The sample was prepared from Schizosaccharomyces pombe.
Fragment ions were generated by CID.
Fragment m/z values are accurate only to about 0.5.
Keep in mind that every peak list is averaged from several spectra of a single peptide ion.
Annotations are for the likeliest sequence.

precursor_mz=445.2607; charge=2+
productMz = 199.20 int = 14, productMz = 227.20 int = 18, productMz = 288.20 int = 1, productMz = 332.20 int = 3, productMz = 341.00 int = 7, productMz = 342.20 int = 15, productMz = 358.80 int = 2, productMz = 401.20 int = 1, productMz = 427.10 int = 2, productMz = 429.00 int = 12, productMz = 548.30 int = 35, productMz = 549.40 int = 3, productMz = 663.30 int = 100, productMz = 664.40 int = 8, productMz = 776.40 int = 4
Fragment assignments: 199.20 (a2) | 227.20 (b2) | 288.20 (y2) | 332.20 (y5 2+) | 342.20 (b3) | 548.30 (y4) | 549.40 (y4 isotope) | 663.30 (y5) | 664.40 (y5 isotope) | 776.40 (y6)
First choice: LLDPYIR - 0.98
Chemical formula: C42H68N10O11
Intensity explained: 89%
Backbone bonds with an ion: 4 of 6
Source protein: Importin subunit beta-5 (kap114, Q10297)
Position in protein: 295-301
Taxon: Schizosaccharomyces pombe
Order not shown by the fragments: P4-Y5, I6-R7